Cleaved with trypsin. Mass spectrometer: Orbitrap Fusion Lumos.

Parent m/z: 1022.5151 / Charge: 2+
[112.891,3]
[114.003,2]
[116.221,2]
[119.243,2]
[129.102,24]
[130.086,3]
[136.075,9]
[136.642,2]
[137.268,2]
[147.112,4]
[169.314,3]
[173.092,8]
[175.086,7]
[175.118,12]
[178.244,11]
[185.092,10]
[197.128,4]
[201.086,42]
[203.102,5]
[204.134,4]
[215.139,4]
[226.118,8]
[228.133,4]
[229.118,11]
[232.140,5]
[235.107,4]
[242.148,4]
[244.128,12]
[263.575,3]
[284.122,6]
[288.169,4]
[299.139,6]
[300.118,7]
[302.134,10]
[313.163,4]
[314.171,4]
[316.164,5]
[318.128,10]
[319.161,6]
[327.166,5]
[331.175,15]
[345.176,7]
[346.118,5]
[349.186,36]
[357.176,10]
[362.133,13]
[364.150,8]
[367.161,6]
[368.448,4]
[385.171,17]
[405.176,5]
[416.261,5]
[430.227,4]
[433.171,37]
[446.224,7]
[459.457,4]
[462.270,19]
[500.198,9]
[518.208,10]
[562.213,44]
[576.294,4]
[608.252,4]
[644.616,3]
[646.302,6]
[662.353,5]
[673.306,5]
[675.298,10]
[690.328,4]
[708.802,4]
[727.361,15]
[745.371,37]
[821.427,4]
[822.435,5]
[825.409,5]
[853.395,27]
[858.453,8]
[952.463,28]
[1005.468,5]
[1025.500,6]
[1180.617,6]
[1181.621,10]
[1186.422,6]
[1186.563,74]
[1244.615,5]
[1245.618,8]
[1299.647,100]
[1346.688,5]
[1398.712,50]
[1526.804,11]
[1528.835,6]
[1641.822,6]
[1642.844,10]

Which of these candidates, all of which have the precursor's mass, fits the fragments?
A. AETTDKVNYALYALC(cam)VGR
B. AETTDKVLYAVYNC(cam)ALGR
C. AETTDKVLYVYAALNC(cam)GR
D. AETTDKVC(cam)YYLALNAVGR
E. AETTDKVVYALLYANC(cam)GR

B - AETTDKVLYAVYNC(cam)ALGR. Ion matches (b and y): 12 for A, 19 for B, 15 for C, 12 for D and 13 for E.

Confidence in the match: high, 99%
Assigned peaks: imm(Y) at 136.075 | a2 at 173.092 | y1 at 175.118 | TT-H2O internal at 185.092 | b2 at 201.086 | TT internal at 203.102 | y2 at 232.140 | YA internal at 235.107 | ALG internal at 242.148 | DK internal at 244.128 | b3-H2O at 284.122 | TTD-H2O internal at 300.118 | b3 at 302.134 | TTD internal at 318.128 | TDK-H2O internal at 327.166 | TDK internal at 345.176 | NC(cam)A internal at 346.118 | b4-H2O at 385.171 | y4 at 416.261 | TTDK internal at 446.224 | b5-H2O at 500.198 | b5 at 518.208 | y5 at 576.294 | b6 at 646.302 | y6-NH3 at 673.306 | y6 at 690.328 | b7-H2O at 727.361 | b7 at 745.371 | y14++ at 821.427 | y7 at 853.395 | b8 at 858.453 | y8 at 952.463 | y10 at 1186.563 | y11 at 1299.647 | y12 at 1398.712 | y13 at 1526.804 | y14 at 1641.822